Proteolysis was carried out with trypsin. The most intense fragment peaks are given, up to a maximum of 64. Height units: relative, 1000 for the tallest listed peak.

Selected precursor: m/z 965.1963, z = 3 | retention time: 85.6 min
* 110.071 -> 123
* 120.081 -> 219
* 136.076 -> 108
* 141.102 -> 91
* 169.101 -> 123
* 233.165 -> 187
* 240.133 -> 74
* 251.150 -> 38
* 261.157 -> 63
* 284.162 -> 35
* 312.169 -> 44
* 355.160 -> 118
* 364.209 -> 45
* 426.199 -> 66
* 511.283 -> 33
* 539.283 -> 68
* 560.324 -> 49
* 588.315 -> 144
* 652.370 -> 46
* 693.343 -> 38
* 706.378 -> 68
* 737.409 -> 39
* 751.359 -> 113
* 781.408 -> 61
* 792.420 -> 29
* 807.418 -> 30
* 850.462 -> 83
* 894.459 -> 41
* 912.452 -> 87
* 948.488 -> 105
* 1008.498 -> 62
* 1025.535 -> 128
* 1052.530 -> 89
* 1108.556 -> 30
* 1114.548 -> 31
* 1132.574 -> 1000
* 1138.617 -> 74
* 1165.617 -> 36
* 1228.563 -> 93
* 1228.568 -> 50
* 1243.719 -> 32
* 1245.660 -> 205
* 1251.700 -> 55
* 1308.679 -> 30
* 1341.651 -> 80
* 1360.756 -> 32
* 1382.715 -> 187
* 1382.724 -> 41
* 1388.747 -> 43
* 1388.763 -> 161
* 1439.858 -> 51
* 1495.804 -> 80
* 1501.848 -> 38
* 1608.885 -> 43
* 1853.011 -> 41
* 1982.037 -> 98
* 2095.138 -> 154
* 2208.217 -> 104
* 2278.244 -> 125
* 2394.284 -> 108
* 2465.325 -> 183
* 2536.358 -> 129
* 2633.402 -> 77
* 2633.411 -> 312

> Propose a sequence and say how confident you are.
FLPAADALLEMIILHLPSPVTAQNYR
P(correct): 0.99

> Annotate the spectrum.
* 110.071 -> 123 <immonium H>
* 120.081 -> 219 <immonium F>
* 136.076 -> 108 <immonium Y>
* 141.102 -> 91 <?>
* 169.101 -> 123 <?>
* 233.165 -> 187 <a(2)>
* 240.133 -> 74 <internal PAA>
* 251.150 -> 38 <internal LH>
* 261.157 -> 63 <b(2)>
* 284.162 -> 35 <internal SPV>
* 312.169 -> 44 <?>
* 355.160 -> 118 <internal PAAD>
* 364.209 -> 45 <?>
* 426.199 -> 66 <internal PAADA>
* 511.283 -> 33 <?>
* 539.283 -> 68 <internal PAADAL>
* 560.324 -> 49 <?>
* 588.315 -> 144 <?>
* 652.370 -> 46 <?>
* 693.343 -> 38 <?>
* 706.378 -> 68 <?>
* 737.409 -> 39 <?>
* 751.359 -> 113 <?>
* 781.408 -> 61 <?>
* 792.420 -> 29 <?>
* 807.418 -> 30 <?>
* 850.462 -> 83 <?>
* 894.459 -> 41 <?>
* 912.452 -> 87 <?>
* 948.488 -> 105 <y(8)>
* 1008.498 -> 62 <?>
* 1025.535 -> 128 <?>
* 1052.530 -> 89 <?>
* 1108.556 -> 30 <?>
* 1114.548 -> 31 <?>
* 1132.574 -> 1000 <y(10)>
* 1138.617 -> 74 <?>
* 1165.617 -> 36 <?>
* 1228.563 -> 93 <?>
* 1228.568 -> 50 <?>
* 1243.719 -> 32 <?>
* 1245.660 -> 205 <y(11)>
* 1251.700 -> 55 <?>
* 1308.679 -> 30 <?>
* 1341.651 -> 80 <?>
* 1360.756 -> 32 <?>
* 1382.715 -> 187 <y(12)>
* 1382.724 -> 41 <?>
* 1388.747 -> 43 <?>
* 1388.763 -> 161 <?>
* 1439.858 -> 51 <?>
* 1495.804 -> 80 <y(13)>
* 1501.848 -> 38 <?>
* 1608.885 -> 43 <y(14)>
* 1853.011 -> 41 <y(16)>
* 1982.037 -> 98 <y(17)>
* 2095.138 -> 154 <y(18)>
* 2208.217 -> 104 <y(19)>
* 2278.244 -> 125 <?>
* 2394.284 -> 108 <y(21)>
* 2465.325 -> 183 <y(22)>
* 2536.358 -> 129 <y(23)>
* 2633.402 -> 77 <?>
* 2633.411 -> 312 <y(24)>

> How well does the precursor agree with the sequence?
The calculated m/z comes out at 965.1930, for an error of +3.4 ppm.

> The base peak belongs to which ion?
For m/z 1132.574, the assignment is y(10): the last 10 residues (PSPVTAQNYR), charge 1+.